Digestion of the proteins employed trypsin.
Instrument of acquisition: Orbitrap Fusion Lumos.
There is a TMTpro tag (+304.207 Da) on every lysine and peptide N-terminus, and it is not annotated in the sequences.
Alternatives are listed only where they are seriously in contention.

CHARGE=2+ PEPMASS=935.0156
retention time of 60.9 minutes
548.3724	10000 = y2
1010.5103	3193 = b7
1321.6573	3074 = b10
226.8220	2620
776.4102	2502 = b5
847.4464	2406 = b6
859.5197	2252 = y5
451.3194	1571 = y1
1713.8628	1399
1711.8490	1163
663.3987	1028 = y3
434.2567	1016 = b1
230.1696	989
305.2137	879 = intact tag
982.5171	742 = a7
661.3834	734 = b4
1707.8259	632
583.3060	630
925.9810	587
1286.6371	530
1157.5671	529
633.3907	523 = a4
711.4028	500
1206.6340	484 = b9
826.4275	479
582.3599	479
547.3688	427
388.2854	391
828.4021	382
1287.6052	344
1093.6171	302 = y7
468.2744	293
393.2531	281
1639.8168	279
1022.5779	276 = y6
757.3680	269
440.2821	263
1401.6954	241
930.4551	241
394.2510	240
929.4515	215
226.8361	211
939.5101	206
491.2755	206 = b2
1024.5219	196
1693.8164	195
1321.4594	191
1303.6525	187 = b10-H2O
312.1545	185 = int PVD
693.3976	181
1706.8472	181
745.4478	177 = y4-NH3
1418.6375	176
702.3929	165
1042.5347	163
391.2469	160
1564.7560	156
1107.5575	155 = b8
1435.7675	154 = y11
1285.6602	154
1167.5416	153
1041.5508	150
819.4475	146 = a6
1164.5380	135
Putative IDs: {"EGGIDAYPVDPK": 0.99}
Mods: only the fixed ones | Theoretical neutral mass: 1868.0177 Da | Mass error: -0.5 ppm | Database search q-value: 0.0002
Looks chimeric with: YDSSATLDEMK/2 at m/z 934.48, with 582.3599 is y2 | 583.3060 is b2 | 711.4028 is y3 | 757.3680 is b4 | 826.4275 is y4 | 828.4021 is b5 | 929.4515 is b6 | 939.5101 is y5 | 1042.5347 is b7 | 1157.5671 is b8 | 1285.6602 is y9